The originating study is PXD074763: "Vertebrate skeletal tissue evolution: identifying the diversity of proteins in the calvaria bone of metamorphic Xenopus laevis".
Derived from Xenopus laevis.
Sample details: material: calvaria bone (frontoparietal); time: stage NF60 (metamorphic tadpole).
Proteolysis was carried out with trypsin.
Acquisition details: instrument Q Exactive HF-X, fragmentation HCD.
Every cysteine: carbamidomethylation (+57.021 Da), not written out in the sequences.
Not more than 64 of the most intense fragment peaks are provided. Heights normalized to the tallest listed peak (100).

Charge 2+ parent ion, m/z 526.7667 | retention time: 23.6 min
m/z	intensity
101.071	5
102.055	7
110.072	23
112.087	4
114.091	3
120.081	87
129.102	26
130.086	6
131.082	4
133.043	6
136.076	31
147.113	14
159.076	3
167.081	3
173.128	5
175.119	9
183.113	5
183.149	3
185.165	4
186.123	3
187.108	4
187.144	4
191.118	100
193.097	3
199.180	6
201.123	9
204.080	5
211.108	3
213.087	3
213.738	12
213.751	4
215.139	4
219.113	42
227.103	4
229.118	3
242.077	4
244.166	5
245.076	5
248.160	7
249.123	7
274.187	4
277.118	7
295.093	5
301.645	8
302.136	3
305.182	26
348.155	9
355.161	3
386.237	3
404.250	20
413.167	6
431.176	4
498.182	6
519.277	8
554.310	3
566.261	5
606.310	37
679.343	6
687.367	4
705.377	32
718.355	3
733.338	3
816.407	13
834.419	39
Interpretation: AFEVSDVGTK (confident)
Elemental formula: C46H73N11O17
Calculated monoisotopic mass: 1051.5186 Da
Precursor mass error: +0.2 ppm
Intensity explained: 71%
Stretches of unproven order: A1-F2
Annotation: 191.118 -> a2; 120.081 -> imm. F; 219.113 -> b2; 834.419 -> y8; 606.310 -> y6; 705.377 -> y7; 305.182 -> y3; 129.102 -> y1-H2O; 404.250 -> y4; 147.113 -> y1; 816.407 -> y8-H2O; 348.155 -> b3; 201.123 -> EV-CO internal; 519.277 -> y5; 102.055 -> imm. E; 249.123 -> FE-CO internal; 248.160 -> y2; 277.118 -> FE internal; 130.086 -> y1-NH3; 187.108 -> VS internal; 431.176 -> EVSD internal; 131.082 -> GT-CO internal; 687.367 -> y7-H2O; 302.136 -> VSD internal; 211.108 -> EV-H2O internal; 229.118 -> EV internal; 159.076 -> GT internal; 386.237 -> y4-H2O